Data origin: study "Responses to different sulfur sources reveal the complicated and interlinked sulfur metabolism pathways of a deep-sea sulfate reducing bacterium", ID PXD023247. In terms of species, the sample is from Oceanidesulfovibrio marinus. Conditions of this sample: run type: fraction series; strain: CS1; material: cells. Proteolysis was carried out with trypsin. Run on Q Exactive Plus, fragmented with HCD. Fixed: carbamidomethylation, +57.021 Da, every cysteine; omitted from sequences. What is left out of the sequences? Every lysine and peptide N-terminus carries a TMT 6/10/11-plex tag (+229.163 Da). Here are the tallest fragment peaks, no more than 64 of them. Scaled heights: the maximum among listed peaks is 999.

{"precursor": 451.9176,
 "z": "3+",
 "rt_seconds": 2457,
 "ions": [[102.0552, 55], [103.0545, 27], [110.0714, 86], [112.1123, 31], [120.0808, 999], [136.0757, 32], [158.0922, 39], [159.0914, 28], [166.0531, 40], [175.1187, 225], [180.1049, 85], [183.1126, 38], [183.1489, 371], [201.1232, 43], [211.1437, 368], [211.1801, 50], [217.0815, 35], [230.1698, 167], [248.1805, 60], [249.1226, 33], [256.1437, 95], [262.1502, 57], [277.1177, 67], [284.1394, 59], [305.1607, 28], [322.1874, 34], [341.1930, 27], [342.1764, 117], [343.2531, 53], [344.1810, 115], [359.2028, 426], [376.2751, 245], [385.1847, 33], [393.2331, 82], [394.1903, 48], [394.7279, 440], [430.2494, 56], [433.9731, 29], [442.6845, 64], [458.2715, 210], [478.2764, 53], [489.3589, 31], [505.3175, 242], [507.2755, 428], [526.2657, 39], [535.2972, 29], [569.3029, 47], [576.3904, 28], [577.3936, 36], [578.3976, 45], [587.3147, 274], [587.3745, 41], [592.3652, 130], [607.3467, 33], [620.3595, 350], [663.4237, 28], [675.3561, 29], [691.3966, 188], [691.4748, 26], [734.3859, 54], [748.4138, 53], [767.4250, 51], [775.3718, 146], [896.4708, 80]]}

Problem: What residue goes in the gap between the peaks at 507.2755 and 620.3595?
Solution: gap=113.0840; residue=leucine or isoleucine (L/I); residue mass=113.0841

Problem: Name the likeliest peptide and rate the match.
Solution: YNLFEVPSR - 0.99

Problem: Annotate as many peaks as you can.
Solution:
ion	m/z
E immonium	102.0552
F immonium	120.0808
Y immonium	136.0757
y1-NH3	158.0922
y1	175.1187
y3^2+	180.1049
intact tag	230.1698
internal FE-CO	249.1226
y2	262.1502
internal FE	277.1177
y3-H2O	341.1930
y3-NH3	342.1764
y3	359.2028
b1	393.2331
y4	458.2715
b2	507.2755
y5-H2O	569.3029
y5	587.3147
a3	592.3652
b3	620.3595
y6	734.3859
b4	767.4250
b5	896.4708

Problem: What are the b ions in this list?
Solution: b1, b2, b3, b4 and b5.

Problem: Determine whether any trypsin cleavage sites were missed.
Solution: No missed cleavages.